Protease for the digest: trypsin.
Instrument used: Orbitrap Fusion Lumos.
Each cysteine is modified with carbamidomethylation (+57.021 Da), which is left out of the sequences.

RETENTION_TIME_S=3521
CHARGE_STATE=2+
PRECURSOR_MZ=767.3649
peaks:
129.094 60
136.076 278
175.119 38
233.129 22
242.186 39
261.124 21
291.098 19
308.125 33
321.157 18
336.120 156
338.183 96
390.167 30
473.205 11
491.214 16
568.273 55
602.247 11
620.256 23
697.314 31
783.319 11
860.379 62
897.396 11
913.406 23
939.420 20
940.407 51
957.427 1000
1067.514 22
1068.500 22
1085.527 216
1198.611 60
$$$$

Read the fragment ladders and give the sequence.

Neutral precursor mass: 1532.715 Da, from m/z 767.3649 at charge 2+.

y ladder, starting at 19.018 for water plus a proton, read from the C-terminus:
y1 175.119: +156.101 = R
y2 338.183: +163.064 = Y
y4 568.273: +230.090 = a gap (could be E + T, or M + V, in either order)
y5 697.314: +129.041 = E
y6 860.379: +163.065 = Y
y7 957.427: +97.048 = P
y8 1085.527: +128.100 = K
y9 1198.611: +113.084 = L/I
Intact peptide (MH+) less the final y ion: 335.11 = an unresolved gap

Reading from the N-terminal end, the b series starts at a proton (1.007):
b? 336.120: +335.113 = an unresolved gap
b? 1067.514: +731.394 = an unresolved gap
The whole peptide (MH+ - H2O) lies 448.20 above the last b ion, matching an unresolved gap

From b 1067.514, y 568.273 and the neutral mass: 101.06 = T
From b 1067.514, y 338.183 and the neutral mass: 129.03 = E

Putting the steps together: <gap 335.113>LKPYETEYR. This is not a full sequence. Mass does not tell L from I, so L stands for either.

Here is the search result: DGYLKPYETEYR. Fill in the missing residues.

Gap 335.113 -> DGY (335.112)
Its calculated mass is 1532.715 Da, and the precursor gives 1532.715.

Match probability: 99%
Marked peaks: y1 (175.119) | y2 (338.183) | y4 (568.273) | y5 (697.314) | y6 (860.379) | y7 (957.427) | y8 (1085.527) | y9 (1198.611) | b3 (336.120) | b9 (1067.514) | y2-NH3 (321.157) | y7-H2O (939.420) | y7-NH3 (940.407) | y8-NH3 (1068.500) | a3 (308.125) | PY-CO internal (233.129) | LK internal (242.186) | PY internal (261.124) | PYE internal (390.167) | PYET internal (491.214) | PYETE internal (620.256) | PYETEY internal (783.319) | immonium Y (136.076)